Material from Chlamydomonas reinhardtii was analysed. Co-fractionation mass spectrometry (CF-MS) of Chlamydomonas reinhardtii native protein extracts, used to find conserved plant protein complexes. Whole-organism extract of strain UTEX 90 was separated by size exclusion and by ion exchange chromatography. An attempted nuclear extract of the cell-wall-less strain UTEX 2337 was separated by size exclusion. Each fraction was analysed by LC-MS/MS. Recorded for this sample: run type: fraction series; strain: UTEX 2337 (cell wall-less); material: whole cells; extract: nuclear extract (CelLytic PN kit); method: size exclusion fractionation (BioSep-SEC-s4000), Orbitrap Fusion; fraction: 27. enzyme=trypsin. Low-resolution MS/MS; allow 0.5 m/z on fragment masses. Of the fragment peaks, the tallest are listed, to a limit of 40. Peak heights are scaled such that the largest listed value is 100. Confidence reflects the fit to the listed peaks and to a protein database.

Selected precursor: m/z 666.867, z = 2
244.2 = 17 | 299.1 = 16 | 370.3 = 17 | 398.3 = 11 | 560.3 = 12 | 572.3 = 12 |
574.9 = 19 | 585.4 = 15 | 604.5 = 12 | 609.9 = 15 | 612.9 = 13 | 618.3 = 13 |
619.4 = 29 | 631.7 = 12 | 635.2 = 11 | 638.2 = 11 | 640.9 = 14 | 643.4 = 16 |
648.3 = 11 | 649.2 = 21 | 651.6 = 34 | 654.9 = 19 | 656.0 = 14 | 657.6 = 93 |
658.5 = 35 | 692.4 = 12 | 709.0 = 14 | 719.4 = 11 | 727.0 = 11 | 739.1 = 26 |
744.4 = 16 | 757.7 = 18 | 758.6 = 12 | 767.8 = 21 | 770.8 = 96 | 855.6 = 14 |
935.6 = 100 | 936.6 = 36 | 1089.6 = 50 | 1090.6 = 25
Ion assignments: 244.2 y2 | 299.1 b3 | 370.3 a4 or y7^2+ | 398.3 b4 | 574.9 y11^2+ | 648.3 b7-NH3 | 657.6 precursor-H2O^2+ | 719.4 b8-NH3 | 935.6 y9 | 936.6 y9 M+1 | 1089.6 b11 | 1090.6 b11 M+1
Match: LANVPVAATHDPK 99%
Elemental formula: C59H97N17O18
Calculated mass: 1331.7197 Da
Explained intensity: 43%
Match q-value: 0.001
Neutral mass: 1331.719 Da